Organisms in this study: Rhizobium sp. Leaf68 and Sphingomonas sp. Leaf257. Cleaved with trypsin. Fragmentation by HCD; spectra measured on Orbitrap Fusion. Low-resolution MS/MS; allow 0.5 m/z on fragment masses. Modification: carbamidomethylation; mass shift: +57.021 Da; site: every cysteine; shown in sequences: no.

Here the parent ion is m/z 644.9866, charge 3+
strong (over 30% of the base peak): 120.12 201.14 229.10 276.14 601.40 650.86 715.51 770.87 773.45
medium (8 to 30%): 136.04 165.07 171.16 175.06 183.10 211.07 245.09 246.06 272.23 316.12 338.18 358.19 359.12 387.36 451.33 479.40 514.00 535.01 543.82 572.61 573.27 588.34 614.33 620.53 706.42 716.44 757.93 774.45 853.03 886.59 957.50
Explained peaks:
* 175.06 = y1
* 338.18 = y2
* 451.33 = y3
* 588.34 = y4
* 773.45 = y6
* 387.36 = y6++
* 886.59 = y7
* 957.50 = y8
* 479.40 = y8++
* 543.82 = y9++
* 601.40 = y10++
* 650.86 = y11++
* 715.51 = y12++
* 853.03 = y14++
* 229.10 = b2
* 535.01 = y9-H2O++
* 706.42 = y12-H2O++
* 211.07 = b2-H2O
* 358.19 = b3-H2O
* 201.14 = a2
* 120.12 = Imm-F
* 136.04 = Imm-Y
* 774.45 = y6 isotope
Candidate peptides:
* EVFQEVDEALGQHLYR (almost certain)
Molecular formula: C86H129N23O28
Calculated mass: 1931.9377 Da
Error: +0.1 ppm
Explained intensity: 66%
Order taken from the database: E1-V2, F3-Q4, G11-Q12